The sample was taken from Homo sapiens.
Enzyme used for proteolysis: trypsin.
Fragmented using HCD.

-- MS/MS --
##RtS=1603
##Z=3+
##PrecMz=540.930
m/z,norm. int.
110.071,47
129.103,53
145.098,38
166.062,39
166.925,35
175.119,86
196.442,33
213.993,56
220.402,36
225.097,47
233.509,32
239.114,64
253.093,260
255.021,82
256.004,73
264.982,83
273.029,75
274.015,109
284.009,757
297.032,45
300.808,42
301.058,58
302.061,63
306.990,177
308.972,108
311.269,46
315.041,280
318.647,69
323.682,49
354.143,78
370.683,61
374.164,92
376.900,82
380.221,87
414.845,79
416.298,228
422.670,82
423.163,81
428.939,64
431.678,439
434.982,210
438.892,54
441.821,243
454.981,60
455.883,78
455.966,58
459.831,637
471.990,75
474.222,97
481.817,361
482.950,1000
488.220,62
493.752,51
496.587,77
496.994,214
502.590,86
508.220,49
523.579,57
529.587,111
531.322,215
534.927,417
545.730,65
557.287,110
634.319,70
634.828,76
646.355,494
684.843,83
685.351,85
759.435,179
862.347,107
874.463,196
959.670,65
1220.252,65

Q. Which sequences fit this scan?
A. N[Deamidated]HTHQQDIDDLKR - confident

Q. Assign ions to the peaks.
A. 110.071 [imm(H)]; 175.119 [y1]; 225.097 [a2]; 253.093 [b2]; 323.682 [y5(2+)]; 354.143 [b3]; 374.164 [b6(2+)]; 380.221 [y6(2+)]; 416.298 [y3]; 422.670 [b7-H2O(2+)]; 423.163 [b7-NH3(2+)]; 431.678 [b7(2+)]; 488.220 [b8(2+)]; 502.590 [y12(3+)]; 531.322 [y4]; 534.927 [precursor-H2O(3+)]; 545.730 [b9(2+)]; 557.287 [y9-NH3(2+)]; 634.319 [y10(2+)]; 646.355 [y5]; 684.843 [y11(2+)]; 685.351 [y11(2+) iso1]; 759.435 [y6]; 862.347 [b7]; 874.463 [y7]